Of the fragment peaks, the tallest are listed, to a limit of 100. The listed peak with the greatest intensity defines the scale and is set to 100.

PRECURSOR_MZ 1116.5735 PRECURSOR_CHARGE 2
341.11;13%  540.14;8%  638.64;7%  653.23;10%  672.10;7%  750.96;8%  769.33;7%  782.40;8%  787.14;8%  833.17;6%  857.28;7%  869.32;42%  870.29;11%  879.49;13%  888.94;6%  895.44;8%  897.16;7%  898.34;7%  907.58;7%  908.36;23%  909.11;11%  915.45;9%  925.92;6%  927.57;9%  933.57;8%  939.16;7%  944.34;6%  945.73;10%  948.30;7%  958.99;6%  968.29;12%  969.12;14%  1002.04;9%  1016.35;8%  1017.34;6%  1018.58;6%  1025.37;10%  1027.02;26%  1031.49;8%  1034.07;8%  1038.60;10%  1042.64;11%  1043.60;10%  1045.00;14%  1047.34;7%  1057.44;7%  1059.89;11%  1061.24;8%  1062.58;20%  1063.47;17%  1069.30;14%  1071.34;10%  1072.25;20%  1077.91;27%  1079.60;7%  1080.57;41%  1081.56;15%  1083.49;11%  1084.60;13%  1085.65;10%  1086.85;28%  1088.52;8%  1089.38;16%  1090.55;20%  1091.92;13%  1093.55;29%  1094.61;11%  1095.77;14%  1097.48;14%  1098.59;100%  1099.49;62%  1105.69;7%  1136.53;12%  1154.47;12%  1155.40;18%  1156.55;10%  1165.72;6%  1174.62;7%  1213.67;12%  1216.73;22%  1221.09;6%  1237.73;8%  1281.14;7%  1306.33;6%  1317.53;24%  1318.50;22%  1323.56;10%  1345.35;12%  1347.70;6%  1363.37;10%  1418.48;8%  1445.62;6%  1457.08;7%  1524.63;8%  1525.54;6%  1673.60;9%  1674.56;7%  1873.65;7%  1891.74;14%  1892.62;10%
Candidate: SGTLTVDLQYADVSELQAPPK - firm, 99%
Modifications: none; Calculated mass: 2231.1321 Da; Precursor error: +0.1 ppm; Intensity explained: 20%; Bonds covered: 11 of 20; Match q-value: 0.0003; Precursor neutral mass: 2231.132 Da; Order not shown by the fragments: S1-V6, D7-L8, Q17-A18, P19-K21
Ion assignments: 341.11: y3 or b4-H2O; 540.14: y5; 653.23: y6; 769.33: b8-H2O; 782.40: y7; 787.14: b8; 869.32: y8; 870.29: y8 isotope; 897.16: b9-H2O; 915.45: b9; 968.29: y9; 1083.49: y10; 1136.53: y11-H2O; 1154.47: y11; 1317.53: y12; 1318.50: y12 isotope; 1363.37: b13; 1445.62: y13; 1673.60: y15; 1891.74: b18; 1892.62: b18 isotope

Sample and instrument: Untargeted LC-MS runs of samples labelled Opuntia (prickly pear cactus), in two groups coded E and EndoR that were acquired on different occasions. Enzyme used for proteolysis: trypsin. Method used for fragmentation: CID. Fragment m/z values are accurate only to about 0.5.